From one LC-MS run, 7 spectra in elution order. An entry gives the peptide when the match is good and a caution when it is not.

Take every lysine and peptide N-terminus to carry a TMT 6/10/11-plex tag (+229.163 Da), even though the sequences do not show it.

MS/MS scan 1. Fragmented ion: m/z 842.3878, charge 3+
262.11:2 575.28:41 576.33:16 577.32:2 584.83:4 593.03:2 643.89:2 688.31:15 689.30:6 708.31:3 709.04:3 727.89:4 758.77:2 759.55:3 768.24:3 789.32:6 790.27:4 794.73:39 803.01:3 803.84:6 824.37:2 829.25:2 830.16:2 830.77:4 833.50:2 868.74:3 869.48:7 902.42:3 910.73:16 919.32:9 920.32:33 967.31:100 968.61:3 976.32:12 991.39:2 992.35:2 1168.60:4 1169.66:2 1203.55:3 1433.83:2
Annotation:
* 967.31 = b17-H2O²⁺
* 575.28 = y5
* 794.73 = b14-H2O²⁺
* 920.32 = y8
* 910.73 = b16-H2O²⁺
* 576.33 = y5 13C
* 688.31 = y6
* 976.32 = b17²⁺
* 919.32 = b16²⁺
* 789.32 = y7
* 689.30 = y6 13C
* 708.31 = b12-H2O²⁺
* 868.74 = b15²⁺
* 902.42 = y8-H2O
* 643.89 = b11-H2O²⁺
* 991.39 = y9
* 758.77 = b13-H2O²⁺
* 262.11 = y2
* 829.25 = b6
Best hit: DDGPSQSESATETAMTLPSESR
Confidence: 0.90
Also possible: none close
Elemental formula: C98[13C]4H166N27[15N]O44S
Precursor mass error: -0.9 ppm
Share of listed intensity explained: 83%
Cleavages seen: 7 of 21
Organism: Homo sapiens
Order taken from the database: D1-Q6, S7-T13, P18-E20, S21-R22

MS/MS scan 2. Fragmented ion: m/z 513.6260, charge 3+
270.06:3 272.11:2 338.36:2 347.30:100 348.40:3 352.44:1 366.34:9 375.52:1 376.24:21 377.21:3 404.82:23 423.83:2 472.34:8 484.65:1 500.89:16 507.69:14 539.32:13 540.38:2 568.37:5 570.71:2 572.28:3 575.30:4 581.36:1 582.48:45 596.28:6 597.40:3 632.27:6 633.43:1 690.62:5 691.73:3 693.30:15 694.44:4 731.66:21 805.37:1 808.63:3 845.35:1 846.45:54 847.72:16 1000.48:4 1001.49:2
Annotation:
* 347.30 = y4²⁺
* 846.45 = b6
* 582.48 = b9²⁺
* 404.82 = y5²⁺
* 376.24 = y1
* 500.89 = b8²⁺
* 693.30 = y4
* 507.69 = prec-H2O³⁺
* 539.32 = y2
* 366.34 = b5²⁺
* 472.34 = b7²⁺
* 596.28 = y3
* 632.27 = b4
* 1000.48 = b8
* 575.30 = b3
* 694.44 = y4 13C
* 377.21 = y1 13C
* 597.40 = y3 13C
* 270.06 = y2²⁺
* 1001.49 = b8 13C
* 540.38 = y2 13C
* 633.43 = b4 13C
Best hit: TLMGVDPGYK
Confidence: 0.99
Also possible: none close
Elemental formula: C64[13C]8H117N13[15N]2O19S
Precursor mass error: -1.2 ppm
Share of listed intensity explained: 83%
Cleavages seen: 7 of 9
Organism: Homo sapiens
Order taken from the database: T1-M3

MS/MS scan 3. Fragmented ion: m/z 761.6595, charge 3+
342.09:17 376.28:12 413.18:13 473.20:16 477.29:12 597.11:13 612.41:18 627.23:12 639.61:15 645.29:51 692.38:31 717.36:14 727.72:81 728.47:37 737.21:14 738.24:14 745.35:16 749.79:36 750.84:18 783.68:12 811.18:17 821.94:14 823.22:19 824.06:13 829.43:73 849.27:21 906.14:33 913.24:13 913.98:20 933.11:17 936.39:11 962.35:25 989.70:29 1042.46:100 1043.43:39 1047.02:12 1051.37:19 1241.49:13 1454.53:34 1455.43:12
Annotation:
* 1042.46 = b6
* 727.72 = b10²⁺
* 829.43 = y8
* 645.29 = y6
* 1043.43 = b6 13C
* 1454.53 = b10
* 692.38 = b9²⁺
* 989.70 = b15²⁺
* 933.11 = b14²⁺
* 913.24 = b5
* 1241.49 = y12
* 1047.02 = b16²⁺
* 1455.43 = b10 13C
* 627.23 = y6-H2O or a3
Best hit: YFDEEEPEDAPSPELDGD
Confidence: 0.60
Also possible: none close

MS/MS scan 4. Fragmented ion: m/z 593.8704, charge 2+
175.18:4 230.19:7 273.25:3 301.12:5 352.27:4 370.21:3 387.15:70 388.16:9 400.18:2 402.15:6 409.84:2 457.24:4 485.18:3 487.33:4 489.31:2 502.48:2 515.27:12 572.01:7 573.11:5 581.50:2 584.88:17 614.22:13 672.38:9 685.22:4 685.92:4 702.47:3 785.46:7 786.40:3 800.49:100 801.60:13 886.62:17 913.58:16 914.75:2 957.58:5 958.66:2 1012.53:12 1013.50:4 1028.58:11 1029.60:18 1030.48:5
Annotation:
* 800.49 = b6
* 387.15 = y3
* 886.62 = y8
* 584.88 = prec-H2O²⁺
* 913.58 = b7
* 801.60 = b6 13C
* 614.22 = b4
* 1012.53 = b8
* 515.27 = b3
* 388.16 = y3 13C
* 672.38 = y6
* 785.46 = y7
* 402.15 = b2
* 301.12 = b1
* 685.22 = b5
* 1013.50 = b8 13C
* 487.33 = a3
* 175.18 = y1
* 370.21 = y3-NH3
* 273.25 = a1
* 786.40 = y7 13C
* 485.18 = y4-NH3
* 914.75 = b7 13C
Best hit: ATLVADLVR
Confidence: 0.99
Also possible: none close
Elemental formula: C50[13C]4H96N13[15N]O15
Precursor mass error: -1.8 ppm
Share of listed intensity explained: 80%
Cleavages seen: 8 of 8
Organism: Homo sapiens
Order taken from the database: none

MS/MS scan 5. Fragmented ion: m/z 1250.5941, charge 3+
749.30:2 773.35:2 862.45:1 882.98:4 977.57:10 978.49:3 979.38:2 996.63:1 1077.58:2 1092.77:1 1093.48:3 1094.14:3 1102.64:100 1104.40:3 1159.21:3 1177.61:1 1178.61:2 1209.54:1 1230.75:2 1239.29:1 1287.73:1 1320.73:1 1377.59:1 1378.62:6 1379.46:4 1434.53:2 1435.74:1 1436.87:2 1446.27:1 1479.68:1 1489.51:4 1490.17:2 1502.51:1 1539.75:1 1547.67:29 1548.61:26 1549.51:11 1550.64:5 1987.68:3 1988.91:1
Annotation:
* 1547.67 = b12
* 1548.61 = b12 13C
* 977.57 = y6
* 1489.51 = y26²⁺
* 978.49 = y6 13C
* 1434.53 = b11
* 773.35 = b5
* 749.30 = y4
* 1377.59 = y10
* 862.45 = y5
Best hit: TDEVVSDQTDDIPGGNNPSTTEATVDLEDEK
Confidence: 0.90
Also possible: none close
Elemental formula: C149[13C]8H251N37[15N]2O66
Precursor mass error: -2.3 ppm
Share of listed intensity explained: 32%
Cleavages seen: 7 of 30
Organism: Homo sapiens
Order taken from the database: T1-V5, S6-D11, P13-T21, E22-V25, E28-K31

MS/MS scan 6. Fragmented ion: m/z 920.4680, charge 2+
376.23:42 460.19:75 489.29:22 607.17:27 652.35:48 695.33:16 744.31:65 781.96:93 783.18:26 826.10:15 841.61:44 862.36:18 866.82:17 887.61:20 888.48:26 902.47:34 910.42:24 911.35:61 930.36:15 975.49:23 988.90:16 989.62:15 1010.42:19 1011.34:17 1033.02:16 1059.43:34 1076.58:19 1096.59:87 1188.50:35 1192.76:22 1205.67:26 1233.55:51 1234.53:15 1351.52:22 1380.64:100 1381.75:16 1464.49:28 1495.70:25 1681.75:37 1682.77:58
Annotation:
* 1380.64 = y8
* 1096.59 = y6
* 460.19 = b2
* 744.31 = b4
* 911.35 = prec-H2O²⁺
* 1233.55 = y7
* 652.35 = y3
* 376.23 = y1
* 1188.50 = b7
* 1059.43 = b6
* 1464.49 = b9
* 607.17 = b3
* 1495.70 = y9
* 910.42 = y5
* 489.29 = y2
* 1351.52 = b8
* 1381.75 = y8 13C
* 1234.53 = y7 13C
* 930.36 = b5
Best hit: DDFHWEEYLK
Confidence: 0.99
Also possible: none close
Elemental formula: C81[13C]8H124N16[15N]2O24
Precursor mass error: -1.7 ppm
Share of listed intensity explained: 58%
Cleavages seen: 9 of 9
Organism: Homo sapiens
Order taken from the database: none

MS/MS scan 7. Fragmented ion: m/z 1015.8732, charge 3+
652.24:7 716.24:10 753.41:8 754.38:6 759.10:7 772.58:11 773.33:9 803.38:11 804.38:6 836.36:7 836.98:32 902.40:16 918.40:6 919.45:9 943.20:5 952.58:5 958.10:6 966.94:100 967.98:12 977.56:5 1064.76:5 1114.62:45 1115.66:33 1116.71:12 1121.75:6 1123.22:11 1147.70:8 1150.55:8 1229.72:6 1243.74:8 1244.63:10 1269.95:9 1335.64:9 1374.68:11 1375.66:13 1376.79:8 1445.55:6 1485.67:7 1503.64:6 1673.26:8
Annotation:
* 966.94 = b15²⁺
* 1114.62 = y8
* 1115.66 = y8 13C
* 836.98 = y13²⁺
* 902.40 = b14²⁺
* 1374.68 = y10
* 803.38 = y5
* 772.58 = b12²⁺
* 716.24 = b11²⁺
* 1335.64 = b22²⁺ or y22²⁺
* 1269.95 = b21-H2O²⁺ or b21-NH3²⁺
* 1243.74 = y9
* 753.41 = b4
* 652.24 = b3
* 1485.67 = y11-NH3
* 836.36 = b13²⁺
* 804.38 = y5 13C
* 918.40 = y6
* 1064.76 = b17²⁺
Best hit: FFQTPEGLSHGIQMEPVDLTVNK
Confidence: 0.99
Also possible: none close
Elemental formula: C132[13C]8H219N31[15N]2O40S
Precursor mass error: -2.3 ppm
Share of listed intensity explained: 67%
Cleavages seen: 10 of 22
Organism: Homo sapiens
Order taken from the database: F1-Q3, P5-H10, P16-V17, L19-K23

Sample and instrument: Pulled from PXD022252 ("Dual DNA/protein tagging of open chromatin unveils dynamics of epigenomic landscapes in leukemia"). The analysed material came from Homo sapiens. The study introduces iDAPT, a combined transposase/peroxidase method that tags DNA and proteins at accessible chromatin, and uses iDAPT-MS to identify proteins bound to open chromatin. It was applied to human leukemia cell lines, including granulocytic differentiation of acute promyelocytic leukemia cells. Conditions are multiplexed by TMT labelling within each run. Sample details: material: nuclear lysate; extract: streptavidin enrichment of biotin-tagged chromatin proteins. Digestion enzyme: trypsin. The instrument in this experiment was LTQ Orbitrap; ions were fragmented by CID. Fragment tolerance: 0.5 m/z.